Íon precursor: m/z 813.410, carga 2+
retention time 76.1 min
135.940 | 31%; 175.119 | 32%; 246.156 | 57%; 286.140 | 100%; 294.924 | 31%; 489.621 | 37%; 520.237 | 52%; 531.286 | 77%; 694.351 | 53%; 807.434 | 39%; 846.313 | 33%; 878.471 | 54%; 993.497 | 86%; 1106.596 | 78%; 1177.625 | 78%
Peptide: DAVYALDAIYGIDAR (prob. 0.99)
Mods: none | Chemical formula: C73H112N18O24 | Calculated mass: 1624.8097 Da | Share of listed intensity explained: 84% | Bond coverage: 10 of 14 | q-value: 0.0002 | From protein: DNA, SC011 (AO090011000357, Q2U0P3) | Organism: Aspergillus oryzae | Precursor neutral mass: 1624.805 Da
Fragment annotation: 175.119 y1; 246.156 y2; 286.140 b3; 520.237 b5; 531.286 y5; 694.351 y6; 807.434 y7; 878.471 y8; 993.497 y9; 1106.596 y10; 1177.625 y11

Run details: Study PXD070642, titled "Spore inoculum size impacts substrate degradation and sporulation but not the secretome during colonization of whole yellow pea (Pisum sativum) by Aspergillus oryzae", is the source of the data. Species in the dataset: Lathyrus oleraceus and Aspergillus oryzae RIB40. Conditions of this sample: material: aqueous extract of colonized pea; time: 7 days; medium: whole yellow pea (solid-state fermentation). Enzymatic digestion was performed using trypsin. Instrument of acquisition: Orbitrap Exploris 480.